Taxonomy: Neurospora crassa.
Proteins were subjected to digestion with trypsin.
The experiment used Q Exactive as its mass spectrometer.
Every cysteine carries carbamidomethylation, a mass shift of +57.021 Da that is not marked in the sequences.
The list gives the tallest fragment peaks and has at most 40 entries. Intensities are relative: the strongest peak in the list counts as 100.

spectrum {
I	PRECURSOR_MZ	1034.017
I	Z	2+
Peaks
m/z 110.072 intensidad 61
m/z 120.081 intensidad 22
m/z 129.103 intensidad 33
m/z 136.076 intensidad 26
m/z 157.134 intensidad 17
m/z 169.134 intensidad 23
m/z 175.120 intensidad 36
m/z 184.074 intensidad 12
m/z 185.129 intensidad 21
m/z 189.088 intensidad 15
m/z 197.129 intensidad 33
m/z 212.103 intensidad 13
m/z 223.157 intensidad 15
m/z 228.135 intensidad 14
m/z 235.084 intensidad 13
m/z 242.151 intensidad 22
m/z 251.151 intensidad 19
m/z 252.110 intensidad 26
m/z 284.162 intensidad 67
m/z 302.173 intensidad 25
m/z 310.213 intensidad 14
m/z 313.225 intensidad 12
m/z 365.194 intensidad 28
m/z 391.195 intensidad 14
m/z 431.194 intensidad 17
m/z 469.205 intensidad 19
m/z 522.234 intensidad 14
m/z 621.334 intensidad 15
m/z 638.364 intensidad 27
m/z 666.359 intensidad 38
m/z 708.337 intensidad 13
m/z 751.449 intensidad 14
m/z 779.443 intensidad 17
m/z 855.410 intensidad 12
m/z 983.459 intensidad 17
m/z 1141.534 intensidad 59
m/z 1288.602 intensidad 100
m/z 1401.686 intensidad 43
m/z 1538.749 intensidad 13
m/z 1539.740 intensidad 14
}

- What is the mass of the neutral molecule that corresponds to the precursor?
  A neutral mass of 2066.019 Da follows from (m/z − 1.00728) × 2.

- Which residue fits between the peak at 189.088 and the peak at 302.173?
  Observed 113.085, residue mass 113.084, matched to leucine or isoleucine (L/I).

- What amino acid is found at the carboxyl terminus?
  R = arginine.

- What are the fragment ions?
  y1 +R (175.120), y3 +SE (391.195), y4 +M (522.234), y6 +SV (708.337), y7 +F (855.410), y8 +Q (983.459), y10 +GT (1141.534), y11 +F (1288.602), y12 +L (1401.686), y13 +H (1538.749), b2 +ST (189.088), b3 +L (302.173), b6 +LNH (666.359), b7 +L (779.443), b3-H2O (284.162), a6 (638.364), a7 (751.449), int. HL-CO (223.157), int. LN (228.135), int. HL (251.151), int. NH (252.110), int. LNH (365.194), immonium H (110.072), immonium F (120.081), y13 13C (1539.740)

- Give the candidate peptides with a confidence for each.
  STLLNHLFGTQFSVMSER
Estimated probability: 0.99